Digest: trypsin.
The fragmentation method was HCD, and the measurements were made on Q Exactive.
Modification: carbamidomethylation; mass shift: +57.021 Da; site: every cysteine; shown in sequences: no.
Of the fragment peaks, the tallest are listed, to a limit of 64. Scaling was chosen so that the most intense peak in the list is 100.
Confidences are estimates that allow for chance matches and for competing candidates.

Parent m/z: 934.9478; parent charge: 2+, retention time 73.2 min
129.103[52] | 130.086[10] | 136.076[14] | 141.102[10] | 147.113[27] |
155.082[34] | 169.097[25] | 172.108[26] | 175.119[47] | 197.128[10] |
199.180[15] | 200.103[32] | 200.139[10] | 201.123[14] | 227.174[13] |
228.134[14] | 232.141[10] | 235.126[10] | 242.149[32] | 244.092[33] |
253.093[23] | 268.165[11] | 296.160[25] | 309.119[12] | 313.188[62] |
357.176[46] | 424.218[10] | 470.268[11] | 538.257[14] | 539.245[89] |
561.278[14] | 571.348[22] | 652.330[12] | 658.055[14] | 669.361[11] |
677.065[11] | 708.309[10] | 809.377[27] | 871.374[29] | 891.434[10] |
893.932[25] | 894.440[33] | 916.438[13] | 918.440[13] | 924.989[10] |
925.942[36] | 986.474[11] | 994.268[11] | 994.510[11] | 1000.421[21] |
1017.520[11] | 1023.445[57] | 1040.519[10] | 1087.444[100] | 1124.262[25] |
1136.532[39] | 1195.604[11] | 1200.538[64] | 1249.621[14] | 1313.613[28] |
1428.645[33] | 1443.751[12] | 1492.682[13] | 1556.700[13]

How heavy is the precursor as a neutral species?
From (m/z − 1.00728) × 2 we get 1867.881 Da.

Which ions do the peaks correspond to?
y9: 1087.444
b5-NH3: 539.245
y10: 1200.538
b3: 313.188
y9-CH4SO: 1023.445
y1: 175.119
int. LQD: 357.176
y10-CH4SO: 1136.532
p-H2O(2+): 925.942
y12: 1428.645
int. QD: 244.092
int. LQ: 242.149
b2: 200.103
y7: 871.374
y11: 1313.613
a2: 172.108
b3-NH3: 296.160
y8: 1000.421
int. LL-CO: 199.180
y5: 561.278
int. LS: 201.123
imm Y: 136.076
y11-CH4SO: 1249.621
b5-H2O: 538.257
y13: 1556.700
int. LL: 227.174
b6-NH3: 652.330
b6: 669.361
y2: 232.141
y6: 708.309
b4-NH3: 424.218

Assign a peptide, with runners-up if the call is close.
QALQDLLSEYM[Oxidation]NNTGR
Confidence: 99%
Lower-ranked matches: none